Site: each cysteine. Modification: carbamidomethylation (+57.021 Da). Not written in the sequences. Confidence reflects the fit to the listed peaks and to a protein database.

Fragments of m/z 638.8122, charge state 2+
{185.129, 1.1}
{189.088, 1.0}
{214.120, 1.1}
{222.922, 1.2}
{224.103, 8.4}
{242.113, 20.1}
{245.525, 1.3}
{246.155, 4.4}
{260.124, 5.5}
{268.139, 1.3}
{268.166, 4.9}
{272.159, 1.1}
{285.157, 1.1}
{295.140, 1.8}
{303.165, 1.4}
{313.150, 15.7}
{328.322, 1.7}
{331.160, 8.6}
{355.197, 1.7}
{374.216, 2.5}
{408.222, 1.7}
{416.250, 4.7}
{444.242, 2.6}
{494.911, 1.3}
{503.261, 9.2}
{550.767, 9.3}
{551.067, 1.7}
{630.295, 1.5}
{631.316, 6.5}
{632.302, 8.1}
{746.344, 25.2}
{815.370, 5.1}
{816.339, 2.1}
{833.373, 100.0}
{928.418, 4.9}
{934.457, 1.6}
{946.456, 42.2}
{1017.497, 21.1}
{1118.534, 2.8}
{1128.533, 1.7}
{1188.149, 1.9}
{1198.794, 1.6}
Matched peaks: y7 (833.373) | y8 (946.456) | y6 (746.344) | y9 (1017.497) | b3-H2O (242.113) | b4-H2O (313.150) | y10-H2O 2+ (550.767) | y4 (503.261) | b4 (331.160) | y5 (632.302) | b3 (260.124) | y7-H2O (815.370) | a5 (416.250) | y2 (246.155) | y10 (1118.534) | b5 (444.242) | y3 (374.216) | y7-NH3 (816.339) | precursor-NH3 2+ (630.295) | a4 (303.165) | internal ALS (272.159) | internal AL (185.129) | internal ST (189.088)
Proposed peptide: ASTALSNEQ[+0.9840]QAR
Estimated probability: 0.85
Other contenders: ASTALSNEQQ[+0.9840]AR (prob. 0.10); ASTALSN[+0.9840]EQQAR (prob. 0.05)
Error: +3.4 ppm
Backbone bonds with an ion: 9 of 11
Source protein: Nucleoprotein TPR (TPR, P12270)
Residues: 1054-1065
Organism: Homo sapiens

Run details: In terms of species, the sample is from Homo sapiens. The sample: run type: fraction series; material: cell lysate tryptic digest; method: 2D SCX-RP UHPLC-MS/MS, long gradients; fraction: SCX 10 mM salt step. The digestion used trypsin. MS/MS fragmentation: HCD.